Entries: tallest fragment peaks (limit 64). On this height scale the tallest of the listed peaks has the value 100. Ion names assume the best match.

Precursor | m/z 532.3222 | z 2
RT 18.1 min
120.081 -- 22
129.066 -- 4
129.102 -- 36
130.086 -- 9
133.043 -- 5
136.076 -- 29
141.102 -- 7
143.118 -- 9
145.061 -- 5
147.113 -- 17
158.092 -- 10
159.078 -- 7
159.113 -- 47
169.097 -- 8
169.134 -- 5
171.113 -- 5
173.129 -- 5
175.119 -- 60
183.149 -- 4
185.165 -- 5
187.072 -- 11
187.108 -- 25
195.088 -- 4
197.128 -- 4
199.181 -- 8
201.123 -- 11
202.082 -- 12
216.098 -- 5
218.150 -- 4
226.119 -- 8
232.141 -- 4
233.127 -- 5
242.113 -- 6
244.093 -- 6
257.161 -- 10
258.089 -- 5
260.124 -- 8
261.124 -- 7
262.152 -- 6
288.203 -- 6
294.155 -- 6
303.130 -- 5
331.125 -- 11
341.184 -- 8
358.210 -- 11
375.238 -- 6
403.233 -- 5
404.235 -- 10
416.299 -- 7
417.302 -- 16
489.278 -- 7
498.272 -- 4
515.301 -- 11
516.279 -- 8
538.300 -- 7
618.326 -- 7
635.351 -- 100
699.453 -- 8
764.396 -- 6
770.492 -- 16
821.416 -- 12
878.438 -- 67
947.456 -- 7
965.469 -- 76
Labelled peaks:
129.102: a2
158.092: y1-NH3
175.119: y1
288.203: y2
294.155: b3
699.453: y6
770.492: y7
Rank 1: VGHAQVIAIR [leaning]; VGHAQVIALR [doubtful]
Precursor neutral mass: 1062.630 Da
Likely co-fragmented peptide: VSGGEPYLSR [z=2] - b2 187.108, y2 262.152, y3 375.238, y4 538.300, y5 635.351, y6 764.396, y7 821.416, y8 878.438, y9 965.469

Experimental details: Cleaved with trypsin. The instrument in this experiment was Q Exactive HF; ions were fragmented by HCD.